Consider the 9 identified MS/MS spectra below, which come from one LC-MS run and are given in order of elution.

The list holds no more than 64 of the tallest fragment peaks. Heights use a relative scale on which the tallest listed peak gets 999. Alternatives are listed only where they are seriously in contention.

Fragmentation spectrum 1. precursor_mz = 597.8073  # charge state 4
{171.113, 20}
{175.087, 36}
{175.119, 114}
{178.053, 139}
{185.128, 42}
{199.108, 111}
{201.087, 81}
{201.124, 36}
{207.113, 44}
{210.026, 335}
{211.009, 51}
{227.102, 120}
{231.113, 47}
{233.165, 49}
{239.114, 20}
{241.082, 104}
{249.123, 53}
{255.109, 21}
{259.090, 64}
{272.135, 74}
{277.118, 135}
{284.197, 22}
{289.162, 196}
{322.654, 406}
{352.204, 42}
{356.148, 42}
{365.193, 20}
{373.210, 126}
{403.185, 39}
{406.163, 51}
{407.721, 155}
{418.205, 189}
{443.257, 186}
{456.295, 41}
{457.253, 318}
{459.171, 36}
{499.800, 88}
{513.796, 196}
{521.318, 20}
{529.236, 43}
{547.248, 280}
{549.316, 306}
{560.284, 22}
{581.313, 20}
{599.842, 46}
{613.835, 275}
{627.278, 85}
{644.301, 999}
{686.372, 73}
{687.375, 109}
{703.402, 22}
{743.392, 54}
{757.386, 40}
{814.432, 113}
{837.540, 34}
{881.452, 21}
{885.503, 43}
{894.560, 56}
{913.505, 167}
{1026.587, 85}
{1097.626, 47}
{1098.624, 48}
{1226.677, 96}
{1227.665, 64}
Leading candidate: GILQHHQVIAEFEEIPEENR (0.99)
Modifications: none; Molecular formula: C105H162N30O34; Monoisotopic mass: 2387.1870 Da; Bonds covered: 16 of 19
Annotation: 644.30 = y_5 | 322.65 = y_5(2+) | 457.25 = b_8(2+) | 549.32 = b_5 | 547.25 = y_4 | 613.84 = b_11(2+) | 513.80 = b_9(2+) | 289.16 = y_2 | 418.21 = y_3 | 913.51 = b_8 | 407.72 = b_7(2+) | 277.12 = int EF | 227.10 = int PE | 175.12 = y_1 | 814.43 = b_7 | 199.11 = int PE-28 | 687.38 = b_12(2+) | 1226.68 = b_11 | 627.28 = y_5-17 | 1026.59 = b_9 | 201.09 = int AE | 272.14 = y_2-17 | 686.37 = b_6 | 249.12 = int EF-28 | 406.16 = int EFE | 1098.62 = b_10 iso1 | 1097.63 = b_10 | 885.50 = a_8 | 529.24 = y_4-18 | 356.15 = int PEE | 185.13 = int IA | 757.39 = y_6 | 403.19 = int QHH | 284.20 = b_3 | 365.19 = int HQV | 521.32 = a_5 | 171.11 = b_2

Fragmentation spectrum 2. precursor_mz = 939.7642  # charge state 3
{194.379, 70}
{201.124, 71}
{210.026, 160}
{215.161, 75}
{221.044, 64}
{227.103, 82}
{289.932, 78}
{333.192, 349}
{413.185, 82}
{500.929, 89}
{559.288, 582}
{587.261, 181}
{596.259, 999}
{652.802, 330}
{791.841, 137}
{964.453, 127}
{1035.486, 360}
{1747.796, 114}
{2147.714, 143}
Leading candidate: VGGSNHSHATQDLYDSIAAGNYPEWK (0.90)
Modifications: none; Molecular formula: C123H177N35O42; Monoisotopic mass: 2816.2790 Da; Bonds covered: 7 of 25
Annotation: 596.26 = b_12(2+) | 559.29 = y_4 | 1035.49 = y_9 | 333.19 = y_2 | 652.80 = b_13(2+) | 587.26 = b_12-18(2+) | 791.84 = b_15(2+) | 964.45 = y_8 | 227.10 = int PE | 201.12 = int SI

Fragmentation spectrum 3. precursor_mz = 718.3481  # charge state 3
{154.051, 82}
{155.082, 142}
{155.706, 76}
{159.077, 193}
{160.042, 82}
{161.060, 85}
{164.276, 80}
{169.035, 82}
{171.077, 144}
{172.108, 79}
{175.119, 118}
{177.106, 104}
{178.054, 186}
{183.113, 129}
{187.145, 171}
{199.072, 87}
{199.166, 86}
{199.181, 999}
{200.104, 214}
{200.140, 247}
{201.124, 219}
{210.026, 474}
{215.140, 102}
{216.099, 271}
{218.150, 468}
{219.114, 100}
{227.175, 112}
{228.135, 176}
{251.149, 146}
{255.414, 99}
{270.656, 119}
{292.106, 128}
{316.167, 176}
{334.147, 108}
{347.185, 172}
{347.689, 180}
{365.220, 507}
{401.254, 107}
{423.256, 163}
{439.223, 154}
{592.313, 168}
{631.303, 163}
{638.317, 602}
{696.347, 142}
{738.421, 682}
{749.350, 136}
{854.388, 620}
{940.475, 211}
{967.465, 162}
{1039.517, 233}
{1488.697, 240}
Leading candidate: SGAQAIHPGYGFLSESADFAK (0.90)
Modifications: none; Molecular formula: C97H141N25O31; Monoisotopic mass: 2152.0225 Da; Bonds covered: 7 of 20
Annotation: 854.39 = y_8 | 638.32 = y_6 | 365.22 = y_3 | 218.15 = y_2 | 216.10 = b_3 | 200.14 = y_2-18 | 1488.70 = y_14 | 201.12 = y_2-17 | 967.47 = y_9 | 749.35 = y_7-18 | 183.11 = y_3(2+)

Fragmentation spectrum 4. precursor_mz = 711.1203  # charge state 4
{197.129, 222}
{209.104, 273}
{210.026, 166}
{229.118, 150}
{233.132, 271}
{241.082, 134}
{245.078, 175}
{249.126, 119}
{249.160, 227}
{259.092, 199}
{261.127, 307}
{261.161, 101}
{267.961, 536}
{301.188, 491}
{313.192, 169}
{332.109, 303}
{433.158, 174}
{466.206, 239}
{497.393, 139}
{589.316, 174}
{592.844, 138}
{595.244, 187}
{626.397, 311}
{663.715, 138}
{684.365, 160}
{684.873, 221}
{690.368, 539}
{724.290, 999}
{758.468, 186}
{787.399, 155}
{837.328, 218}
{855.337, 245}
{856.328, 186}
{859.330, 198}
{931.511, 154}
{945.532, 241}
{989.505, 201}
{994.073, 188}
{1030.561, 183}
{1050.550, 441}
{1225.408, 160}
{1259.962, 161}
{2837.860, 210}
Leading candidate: HAQEEEMPPLRPPVQLGEITAEELK (0.90)
Modifications: none; Molecular formula: C124H201N33O41S; Monoisotopic mass: 2840.4378 Da; Bonds covered: 9 of 24
Annotation: 724.29 = b_6 | 690.37 = y_6 | 209.10 = b_2 | 855.34 = b_7 | 945.53 = y_17(2+) | 466.21 = b_4 | 837.33 = b_7-18 | 989.51 = y_9 | 994.07 = y_18(2+) | 595.24 = b_5 | 589.32 = y_5

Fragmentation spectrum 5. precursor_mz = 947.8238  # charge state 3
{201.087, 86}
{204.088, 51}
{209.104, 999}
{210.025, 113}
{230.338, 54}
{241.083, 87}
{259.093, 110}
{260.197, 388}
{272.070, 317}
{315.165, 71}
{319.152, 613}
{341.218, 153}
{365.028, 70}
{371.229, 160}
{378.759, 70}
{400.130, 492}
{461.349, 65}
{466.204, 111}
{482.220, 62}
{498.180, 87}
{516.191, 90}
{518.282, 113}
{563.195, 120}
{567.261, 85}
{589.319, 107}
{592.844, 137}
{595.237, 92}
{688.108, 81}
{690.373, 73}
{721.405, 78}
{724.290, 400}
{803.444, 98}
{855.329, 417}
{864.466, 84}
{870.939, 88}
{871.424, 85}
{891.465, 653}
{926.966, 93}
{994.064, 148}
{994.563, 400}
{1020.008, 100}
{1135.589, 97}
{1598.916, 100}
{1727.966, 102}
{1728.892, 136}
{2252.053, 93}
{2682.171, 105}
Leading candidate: HAQEEEMPPLRPPVQLGEITAEELK (0.90)
Modifications: none; Molecular formula: C124H201N33O41S; Monoisotopic mass: 2840.4378 Da; Bonds covered: 10 of 24
Annotation: 209.10 = b_2 | 319.15 = b_3-18 | 855.33 = b_7 | 724.29 = b_6 | 260.20 = y_2 | 371.23 = y_3-18 | 341.22 = int VQL | 994.06 = y_18(2+) | 518.28 = y_4 | 466.20 = b_4 | 259.09 = int EE | 589.32 = y_5 | 1020.01 = b_18(2+) | 803.44 = y_7 | 926.97 = b_16(2+) | 516.19 = int QEEE | 241.08 = int EE-18 | 201.09 = int AE | 690.37 = y_6

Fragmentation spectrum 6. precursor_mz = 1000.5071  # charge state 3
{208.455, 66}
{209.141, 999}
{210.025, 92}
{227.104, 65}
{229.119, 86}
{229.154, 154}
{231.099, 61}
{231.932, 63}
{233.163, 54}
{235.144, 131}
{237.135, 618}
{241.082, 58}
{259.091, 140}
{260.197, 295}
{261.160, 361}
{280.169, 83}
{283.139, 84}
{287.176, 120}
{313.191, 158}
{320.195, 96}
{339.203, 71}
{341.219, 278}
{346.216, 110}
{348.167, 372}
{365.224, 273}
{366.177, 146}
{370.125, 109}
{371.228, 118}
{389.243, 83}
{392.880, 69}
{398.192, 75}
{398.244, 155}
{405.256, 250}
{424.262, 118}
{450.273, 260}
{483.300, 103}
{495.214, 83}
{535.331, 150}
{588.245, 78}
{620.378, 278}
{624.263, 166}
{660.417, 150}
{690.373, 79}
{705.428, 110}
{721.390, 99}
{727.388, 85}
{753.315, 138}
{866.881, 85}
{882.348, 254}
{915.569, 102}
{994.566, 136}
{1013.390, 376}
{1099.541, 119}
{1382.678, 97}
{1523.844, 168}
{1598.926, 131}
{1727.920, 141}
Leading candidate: HVEEEEEMPPLRPPVQLGEITAEELK (0.90)
Modifications: none; Molecular formula: C131H211N33O45S; Monoisotopic mass: 2998.4958 Da; Bonds covered: 9 of 25
Annotation: 209.14 = a_2 | 237.14 = b_2 | 1013.39 = b_8 | 348.17 = b_3-18 | 260.20 = y_2 | 341.22 = int VQL | 882.35 = b_7 | 1523.84 = y_14 | 624.26 = b_5 | 660.42 = int PLRPPV | 366.18 = b_3 | 259.09 = int EE | 371.23 = y_3-18 | 229.12 = int VE | 389.24 = y_3 | 690.37 = y_6 | 231.10 = int EE-28 | 241.08 = int EE-18

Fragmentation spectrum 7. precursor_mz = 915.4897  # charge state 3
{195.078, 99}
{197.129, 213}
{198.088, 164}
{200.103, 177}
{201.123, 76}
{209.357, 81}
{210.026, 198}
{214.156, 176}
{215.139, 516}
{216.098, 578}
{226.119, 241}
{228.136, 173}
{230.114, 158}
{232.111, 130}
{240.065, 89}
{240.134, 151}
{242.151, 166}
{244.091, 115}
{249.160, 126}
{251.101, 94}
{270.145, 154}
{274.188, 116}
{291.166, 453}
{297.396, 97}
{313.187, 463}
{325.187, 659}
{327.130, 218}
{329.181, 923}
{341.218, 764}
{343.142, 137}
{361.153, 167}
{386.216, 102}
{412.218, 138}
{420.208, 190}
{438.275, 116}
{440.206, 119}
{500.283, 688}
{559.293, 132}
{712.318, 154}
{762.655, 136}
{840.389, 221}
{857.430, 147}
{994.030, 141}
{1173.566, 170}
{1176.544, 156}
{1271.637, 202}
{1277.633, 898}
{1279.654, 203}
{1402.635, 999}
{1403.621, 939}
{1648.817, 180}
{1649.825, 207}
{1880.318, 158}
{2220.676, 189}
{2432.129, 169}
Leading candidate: LTQSQLAQLINEKPQVIQEYESGK (0.90)
Modifications: none; Molecular formula: C120H198N32O41; Monoisotopic mass: 2743.4392 Da; Bonds covered: 6 of 23
Annotation: 329.18 = int SQL | 1277.63 = y_11 | 341.22 = int LIN | 325.19 = b_3-18 | 215.14 = b_2 | 313.19 = int QLA | 291.17 = y_3 | 197.13 = b_2-18 | 1649.83 = y_14 iso1 | 420.21 = y_4 | 1648.82 = y_14 | 712.32 = y_6 | 412.22 = b_4-18

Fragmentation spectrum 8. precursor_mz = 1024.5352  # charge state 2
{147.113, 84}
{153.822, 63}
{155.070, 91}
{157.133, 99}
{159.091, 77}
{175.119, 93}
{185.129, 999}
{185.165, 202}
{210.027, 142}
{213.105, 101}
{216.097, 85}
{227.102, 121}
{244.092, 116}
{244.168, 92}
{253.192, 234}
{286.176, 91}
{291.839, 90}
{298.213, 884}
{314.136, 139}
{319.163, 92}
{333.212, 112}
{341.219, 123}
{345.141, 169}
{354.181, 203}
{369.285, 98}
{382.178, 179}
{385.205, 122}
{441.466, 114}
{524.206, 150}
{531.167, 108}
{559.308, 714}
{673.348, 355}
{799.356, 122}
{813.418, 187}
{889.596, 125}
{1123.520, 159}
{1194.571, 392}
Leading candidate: LALVTGGEIASTFDNPESVK (0.90)
Modifications: none; Molecular formula: C90H146N22O32; Monoisotopic mass: 2047.0474 Da; Bonds covered: 8 of 19
Annotation: 185.13 = b_2 | 298.21 = b_3 | 559.31 = y_5 | 1194.57 = y_11 | 673.35 = y_6 | 345.14 = int TGGE | 1123.52 = y_10 | 314.14 = int PES | 227.10 = int PE | 244.09 = int GGE | 333.21 = y_3 | 157.13 = a_2 | 216.10 = int TGG | 147.11 = y_1

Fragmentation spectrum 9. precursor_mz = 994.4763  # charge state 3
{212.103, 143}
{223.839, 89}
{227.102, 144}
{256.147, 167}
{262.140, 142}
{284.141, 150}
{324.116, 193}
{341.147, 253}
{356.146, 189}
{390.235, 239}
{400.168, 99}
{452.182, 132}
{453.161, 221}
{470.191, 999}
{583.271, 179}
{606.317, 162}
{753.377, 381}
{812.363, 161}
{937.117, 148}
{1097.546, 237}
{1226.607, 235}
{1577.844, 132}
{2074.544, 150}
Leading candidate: NPEEIPWGEVGADYVVESTGVFTDKDK (0.90)
Modifications: none; Molecular formula: C133H197N31O47; Monoisotopic mass: 2980.3978 Da; Bonds covered: 9 of 26
Annotation: 470.19 = b_4 | 753.38 = y_6 | 341.15 = b_3 | 390.24 = y_3 | 1097.55 = y_10 | 453.16 = b_4-17 | 324.12 = b_3-17 | 356.15 = int PEE | 583.27 = b_5 | 256.15 = int PW-28 | 606.32 = y_5 | 284.14 = int PW | 227.10 = int PE | 212.10 = b_2 | 262.14 = y_2 | 452.18 = b_4-18

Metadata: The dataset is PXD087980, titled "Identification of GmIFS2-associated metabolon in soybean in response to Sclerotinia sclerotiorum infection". Species sampled: Glycine max. Stem protein extract; anti-GFP magnetic bead co-IP; on-bead trypsin digestion; HLB cleanup; Easy-nLC 1000 C18 nano-LC, 150 min gradient; Q Exactive top-10 DDA, m/z 300–2000. The sample: strain: Williams 82; material: stem; genotype: GmIFS2-YFP transgenic; treatment: Sclerotinia sclerotiorum infection; extract: anti-GFP co-immunoprecipitation. Proteins were proteolysed with trypsin. The instrument in this experiment was Q Exactive.